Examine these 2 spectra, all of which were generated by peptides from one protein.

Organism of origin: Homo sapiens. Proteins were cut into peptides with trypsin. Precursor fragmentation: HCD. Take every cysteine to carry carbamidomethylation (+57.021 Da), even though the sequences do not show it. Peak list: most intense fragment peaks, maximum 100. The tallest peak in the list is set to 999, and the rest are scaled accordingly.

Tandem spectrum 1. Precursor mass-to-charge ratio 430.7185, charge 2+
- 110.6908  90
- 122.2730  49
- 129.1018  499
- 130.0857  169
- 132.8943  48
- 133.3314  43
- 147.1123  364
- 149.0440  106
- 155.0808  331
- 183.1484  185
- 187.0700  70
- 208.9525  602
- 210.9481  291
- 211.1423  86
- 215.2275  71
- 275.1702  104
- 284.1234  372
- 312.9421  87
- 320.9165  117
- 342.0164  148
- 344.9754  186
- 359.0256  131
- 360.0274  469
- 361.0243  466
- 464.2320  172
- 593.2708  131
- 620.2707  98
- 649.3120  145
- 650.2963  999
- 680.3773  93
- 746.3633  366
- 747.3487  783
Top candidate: IPGESTQ(+0.98)K
Assignment confidence: very high
Assignments:
650.2963: y6
747.3487: y7
129.1018: y1-H2O
284.1234: internal PGE
147.1123: y1
183.1484: a2
464.2320: y4
130.0857: y1-NH3
593.2708: y5
211.1423: b2

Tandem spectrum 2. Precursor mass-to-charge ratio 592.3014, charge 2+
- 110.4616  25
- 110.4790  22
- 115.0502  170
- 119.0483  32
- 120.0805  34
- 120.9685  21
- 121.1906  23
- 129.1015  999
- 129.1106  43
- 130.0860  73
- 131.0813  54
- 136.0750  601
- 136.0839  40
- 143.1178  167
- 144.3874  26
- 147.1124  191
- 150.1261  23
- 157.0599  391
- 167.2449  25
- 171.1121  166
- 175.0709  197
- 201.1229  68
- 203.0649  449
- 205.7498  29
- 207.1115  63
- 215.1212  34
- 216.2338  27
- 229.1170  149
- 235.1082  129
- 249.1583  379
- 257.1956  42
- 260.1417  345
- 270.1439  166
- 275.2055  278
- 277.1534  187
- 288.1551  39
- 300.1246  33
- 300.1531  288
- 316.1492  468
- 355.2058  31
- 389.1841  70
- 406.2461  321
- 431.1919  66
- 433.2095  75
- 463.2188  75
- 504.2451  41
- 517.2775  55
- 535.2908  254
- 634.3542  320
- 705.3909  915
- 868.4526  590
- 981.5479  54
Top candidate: SDLYAVEMKK
Assignment confidence: very high
Assignments:
129.1015: y1-H2O
705.3909: y6
136.0750: imm(Y)
868.4526: y7
316.1492: b3
203.0649: b2
249.1583: internal LY-CO
260.1417: internal MK
406.2461: y3
634.3542: y5
300.1531: internal AVE
275.2055: y2
535.2908: y4
175.0709: a2
147.1124: y1
277.1534: internal LY
143.1178: internal AV-CO
171.1121: internal AV
229.1170: internal DL
235.1082: internal YA
463.2188: internal DLYA
130.0860: y1-NH3
389.1841: internal EMK
201.1229: internal DL-CO
431.1919: internal AVEM
207.1115: internal YA-CO
517.2775: y4-H2O
981.5479: y8
257.1956: y2-H2O
288.1551: a3

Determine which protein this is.
Omega-amidase NIT2 (NIT2, Q9NQR4).

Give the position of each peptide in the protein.
IPGESTQK (61-68), SDLYAVEMKK (266-275).

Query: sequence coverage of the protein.
Coverage 7% (18/276 residues).